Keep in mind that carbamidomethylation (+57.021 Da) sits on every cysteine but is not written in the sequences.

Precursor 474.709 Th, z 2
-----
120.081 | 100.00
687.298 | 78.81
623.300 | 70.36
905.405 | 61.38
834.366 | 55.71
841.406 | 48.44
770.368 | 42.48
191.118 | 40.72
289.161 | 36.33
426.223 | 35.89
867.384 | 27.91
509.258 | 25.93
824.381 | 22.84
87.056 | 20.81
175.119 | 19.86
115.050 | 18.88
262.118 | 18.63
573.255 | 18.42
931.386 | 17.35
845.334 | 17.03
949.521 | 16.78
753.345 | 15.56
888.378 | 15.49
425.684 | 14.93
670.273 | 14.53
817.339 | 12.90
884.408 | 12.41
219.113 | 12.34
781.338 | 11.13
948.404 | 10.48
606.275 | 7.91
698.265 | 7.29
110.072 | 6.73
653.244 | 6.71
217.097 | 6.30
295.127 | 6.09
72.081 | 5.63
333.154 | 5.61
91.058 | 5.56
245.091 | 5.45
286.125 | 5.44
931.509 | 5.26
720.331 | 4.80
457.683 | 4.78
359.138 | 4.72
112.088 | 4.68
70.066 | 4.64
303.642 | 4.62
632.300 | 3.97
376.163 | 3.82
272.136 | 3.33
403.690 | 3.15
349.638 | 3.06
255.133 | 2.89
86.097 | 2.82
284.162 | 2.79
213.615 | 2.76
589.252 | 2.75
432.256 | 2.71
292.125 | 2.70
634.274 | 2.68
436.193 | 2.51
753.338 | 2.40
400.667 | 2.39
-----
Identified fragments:
175.119: y1 +R
289.161: y2 +N
426.223: y3 +H
573.255: y4 +M[Oxidation]
687.298: y5 +N
834.366: y6 +F
115.050: b1 +[Carbamyl]-A
262.118: b2 +F
376.163: b3 +N
272.136: y2-NH3
509.258: y4-CH4SO
623.300: y5-CH4SO
670.273: y5-NH3
770.368: y6-CH4SO
817.339: y6-NH3
359.138: b3-NH3
87.056: a1
948.404: precursor
110.072: imm. H
112.088: imm. R-NH3
120.081: imm. F
Top hit: [Carbamyl]-AFNM[Oxidation]HNR [0.85]
Formula: C38H57N15O12S | Calculated mass: 947.4032 Da | Bond coverage: 6 of 6 | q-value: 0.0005 | Protein match: Ornithine carbamoyltransferase, catabolic (arcB, P08308) | Position in protein: 2-8

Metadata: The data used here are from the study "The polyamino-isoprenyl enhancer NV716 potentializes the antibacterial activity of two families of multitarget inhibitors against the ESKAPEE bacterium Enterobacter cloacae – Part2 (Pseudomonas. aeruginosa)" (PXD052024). Organism: Pseudomonas aeruginosa BWHPSA046. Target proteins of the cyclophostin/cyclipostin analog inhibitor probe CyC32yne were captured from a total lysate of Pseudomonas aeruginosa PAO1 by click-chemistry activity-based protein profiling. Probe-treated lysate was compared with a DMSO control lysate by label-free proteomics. Sample conditions: strain: PAO1; material: total cell lysate; extract: streptavidin enrichment of desthiobiotin-clicked proteins. Digestion was done with trypsin. The instrument was Q Exactive Plus. Multiply charged fragments may be listed at their singly charged m/z, since the data were charge-deconvoluted.